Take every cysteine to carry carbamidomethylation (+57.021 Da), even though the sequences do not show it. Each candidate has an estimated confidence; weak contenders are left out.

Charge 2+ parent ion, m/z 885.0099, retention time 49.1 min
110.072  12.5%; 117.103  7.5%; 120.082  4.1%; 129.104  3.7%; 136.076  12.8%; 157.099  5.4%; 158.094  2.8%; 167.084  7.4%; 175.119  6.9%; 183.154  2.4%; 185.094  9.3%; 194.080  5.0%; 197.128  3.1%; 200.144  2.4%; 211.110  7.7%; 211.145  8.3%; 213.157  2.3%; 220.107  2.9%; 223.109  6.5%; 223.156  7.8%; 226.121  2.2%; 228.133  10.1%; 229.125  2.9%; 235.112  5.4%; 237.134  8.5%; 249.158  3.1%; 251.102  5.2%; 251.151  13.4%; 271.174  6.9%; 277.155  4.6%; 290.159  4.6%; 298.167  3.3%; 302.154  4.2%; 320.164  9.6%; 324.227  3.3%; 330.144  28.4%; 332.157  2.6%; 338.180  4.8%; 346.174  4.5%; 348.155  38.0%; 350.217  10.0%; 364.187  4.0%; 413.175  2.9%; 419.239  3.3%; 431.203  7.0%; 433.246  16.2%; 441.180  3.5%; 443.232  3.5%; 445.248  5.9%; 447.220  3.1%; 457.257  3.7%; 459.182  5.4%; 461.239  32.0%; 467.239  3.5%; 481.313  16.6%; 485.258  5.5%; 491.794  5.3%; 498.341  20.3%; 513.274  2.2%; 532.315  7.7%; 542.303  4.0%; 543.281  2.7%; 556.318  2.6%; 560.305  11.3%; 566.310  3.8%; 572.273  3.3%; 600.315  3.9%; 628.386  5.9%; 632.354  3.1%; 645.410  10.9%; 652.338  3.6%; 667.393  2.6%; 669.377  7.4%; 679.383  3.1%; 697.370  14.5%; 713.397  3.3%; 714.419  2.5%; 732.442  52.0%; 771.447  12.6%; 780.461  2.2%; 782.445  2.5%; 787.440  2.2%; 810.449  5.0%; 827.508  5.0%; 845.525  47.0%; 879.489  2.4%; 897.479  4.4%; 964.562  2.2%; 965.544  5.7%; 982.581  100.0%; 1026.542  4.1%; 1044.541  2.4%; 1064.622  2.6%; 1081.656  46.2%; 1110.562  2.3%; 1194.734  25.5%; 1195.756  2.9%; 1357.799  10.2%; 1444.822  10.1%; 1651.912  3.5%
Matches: {"VQPSYLVHLSFPLLR": 0.99}
Modifications: none
Monoisotopic mass: 1768.0036 Da
Bond coverage: 11 of 14
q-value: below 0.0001
Source protein: CUB domain-containing protein (LOC103351441, A0A5F9C668)
Protein positions: 116-130
Observed mass: 1768.005 Da
Fragment assignments: 982.581 y8, 732.442 y6, 845.525 y7, 1081.656 y9, 348.155 internal PSY, 461.239 internal PSYL, 330.144 internal PSY-H2O, 1194.734 y10, 498.341 y4, 481.313 y4-NH3, 697.370 internal PSYLVH, 251.151 internal HL, 136.076 immonium Y, 771.447 y13 2+, 110.072 immonium H, 560.305 internal PSYLV, 645.410 y5, 1357.799 y11, 228.133 b2, 1444.822 y12, 350.217 internal LVH, 185.094 internal PS, 237.134 internal VH, 211.145 internal PL, 223.156 internal HL-CO, 211.110 b2-NH3, 271.174 y2-NH3, 175.119 y1, 223.109 internal SY-CO, 445.248 internal LSFP, 628.386 y5-NH3, 157.099 internal PS-CO, 491.794 y8 2+, 251.102 internal SY, 827.508 y7-H2O, 338.180 internal HLS, 277.155 internal YL, 346.174 internal SYL-H2O, 120.082 immonium F, 364.187 internal SYL, 1651.912 y14-H2O, 324.227 internal PLL, 249.158 internal YL-CO, 158.094 y1-NH3, 1064.622 y9-NH3, 787.440 b7, 964.562 y8-H2O

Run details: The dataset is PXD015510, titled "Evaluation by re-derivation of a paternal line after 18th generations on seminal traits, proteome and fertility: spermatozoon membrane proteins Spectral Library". The sample originates from Oryctolagus cuniculus cuniculus. Sample details: strain: paternal line R; material: spermatozoa. The peptides result from digestion with trypsin. MS/MS acquired on TripleTOF 5600.